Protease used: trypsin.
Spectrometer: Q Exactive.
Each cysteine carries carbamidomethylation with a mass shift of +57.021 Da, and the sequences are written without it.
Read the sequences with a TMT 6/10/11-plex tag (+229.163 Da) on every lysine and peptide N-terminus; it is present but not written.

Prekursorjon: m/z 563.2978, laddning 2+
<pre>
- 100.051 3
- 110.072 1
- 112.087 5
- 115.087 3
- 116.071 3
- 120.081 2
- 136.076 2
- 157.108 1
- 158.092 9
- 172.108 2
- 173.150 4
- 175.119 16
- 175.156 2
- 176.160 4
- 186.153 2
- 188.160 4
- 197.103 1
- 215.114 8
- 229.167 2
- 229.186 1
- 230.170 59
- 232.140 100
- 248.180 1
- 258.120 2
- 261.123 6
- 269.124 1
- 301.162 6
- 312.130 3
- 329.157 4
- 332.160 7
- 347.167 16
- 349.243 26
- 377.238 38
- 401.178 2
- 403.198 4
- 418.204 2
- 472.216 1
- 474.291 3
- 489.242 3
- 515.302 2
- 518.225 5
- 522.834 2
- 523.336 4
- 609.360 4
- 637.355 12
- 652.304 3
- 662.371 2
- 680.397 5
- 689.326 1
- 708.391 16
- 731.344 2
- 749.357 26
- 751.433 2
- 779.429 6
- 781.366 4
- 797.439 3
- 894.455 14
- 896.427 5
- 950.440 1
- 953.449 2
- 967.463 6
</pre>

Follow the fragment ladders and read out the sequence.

Converting the precursor at m/z 563.2978 (2+) to neutral mass gives 1124.581 Da.

y fragments, read from the C-terminus, starting with one water and one proton (19.018):
y1 175.119: +156.101 = R
y2 232.140: +57.021 = G
y3 347.167: +115.027 = a mass that would fit D
y4 418.204: +71.037 = A
y5 489.242: +71.038 = A
y6 652.304: +163.062 = Y
y7 749.357: +97.053 = P
Last y ion to MH+: 376.23 = F with the terminal +229.16

Start at 1.007 (a proton) and follow the b series from the N-terminus:
b1 377.238: +376.231 = F with the terminal +229.16
b2 474.291: +97.053 = P
b3 637.355: +163.064 = Y
b4 708.391: +71.036 = A
b5 779.429: +71.038 = A
b6 894.455: +115.026 = a mass that would fit D
Between the last b ion and the whole peptide (MH+ - H2O): 213.12 = a gap that fits G + R, or N + V (order open)

What the steps support is FPYAA(115.026 Da)GR; they leave the rest open.

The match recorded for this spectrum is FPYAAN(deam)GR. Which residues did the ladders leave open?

115.026 = N(deam) (calculated 115.027)
Peptide mass: 1124.582 Da (calculated).

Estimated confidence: 0.99
Peaks accounted for:
| m/z | ion |
|---|---|
| 112.087 | immonium R-NH3 |
| 120.081 | immonium F |
| 136.076 | immonium Y |
| 157.108 | y1-H2O |
| 158.092 | y1-NH3 |
| 175.119 | y1 |
| 215.114 | y2-NH3 |
| 230.170 | tag ion |
| 232.140 | y2 |
| 261.123 | int PY |
| 329.157 | y3-H2O |
| 332.160 | int PYA |
| 347.167 | y3 |
| 349.243 | a1 |
| 377.238 | b1 |
| 401.178 | y4-NH3 |
| 403.198 | int PYAA |
| 418.204 | y4 |
| 472.216 | y5-NH3 |
| 474.291 | b2 |
| 489.242 | y5 |
| 518.225 | int PYAAN(deam) |
| 609.360 | a3 |
| 637.355 | b3 |
| 652.304 | y6 |
| 680.397 | a4 |
| 708.391 | b4 |
| 749.357 | y7 |
| 751.433 | a5 |
| 779.429 | b5 |
| 894.455 | b6 |